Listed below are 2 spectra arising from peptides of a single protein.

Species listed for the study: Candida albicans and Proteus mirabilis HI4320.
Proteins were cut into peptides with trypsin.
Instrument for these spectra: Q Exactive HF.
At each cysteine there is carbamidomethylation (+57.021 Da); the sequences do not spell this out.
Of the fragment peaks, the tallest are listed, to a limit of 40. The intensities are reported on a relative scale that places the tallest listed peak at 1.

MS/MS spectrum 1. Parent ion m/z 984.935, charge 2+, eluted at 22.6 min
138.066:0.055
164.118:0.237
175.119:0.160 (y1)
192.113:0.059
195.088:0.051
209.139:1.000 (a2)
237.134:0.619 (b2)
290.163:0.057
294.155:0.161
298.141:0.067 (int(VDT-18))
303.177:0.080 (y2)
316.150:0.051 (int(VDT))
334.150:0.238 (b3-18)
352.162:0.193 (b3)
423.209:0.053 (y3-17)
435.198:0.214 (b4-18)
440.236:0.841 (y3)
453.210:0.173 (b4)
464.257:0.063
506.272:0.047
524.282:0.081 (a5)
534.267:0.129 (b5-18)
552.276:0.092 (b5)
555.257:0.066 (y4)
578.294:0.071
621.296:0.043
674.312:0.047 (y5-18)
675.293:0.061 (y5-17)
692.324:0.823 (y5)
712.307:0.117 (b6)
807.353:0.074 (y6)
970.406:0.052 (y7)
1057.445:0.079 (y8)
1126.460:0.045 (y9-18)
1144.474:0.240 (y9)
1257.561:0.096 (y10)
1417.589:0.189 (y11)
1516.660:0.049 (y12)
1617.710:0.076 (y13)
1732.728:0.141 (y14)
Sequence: HVDTVCISSYDHDHQR
Confidence: 0.99

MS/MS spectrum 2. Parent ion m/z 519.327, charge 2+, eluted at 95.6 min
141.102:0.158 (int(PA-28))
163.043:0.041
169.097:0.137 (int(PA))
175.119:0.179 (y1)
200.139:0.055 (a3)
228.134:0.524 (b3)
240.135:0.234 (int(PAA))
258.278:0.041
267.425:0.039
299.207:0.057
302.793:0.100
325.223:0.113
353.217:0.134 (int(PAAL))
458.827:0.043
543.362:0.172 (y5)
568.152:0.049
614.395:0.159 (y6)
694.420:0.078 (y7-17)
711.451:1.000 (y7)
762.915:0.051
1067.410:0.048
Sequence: GGLVPAALLAR
Confidence: 0.99

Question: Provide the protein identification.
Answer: Xanthine-guanine phosphoribosyltransferase (gpt, B4EUU7, Proteus mirabilis).

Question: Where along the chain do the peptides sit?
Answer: GGLVPAALLAR (38-48), HVDTVCISSYDHDHQR (54-69).

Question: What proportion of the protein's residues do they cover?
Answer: Coverage 18% (27/153 residues).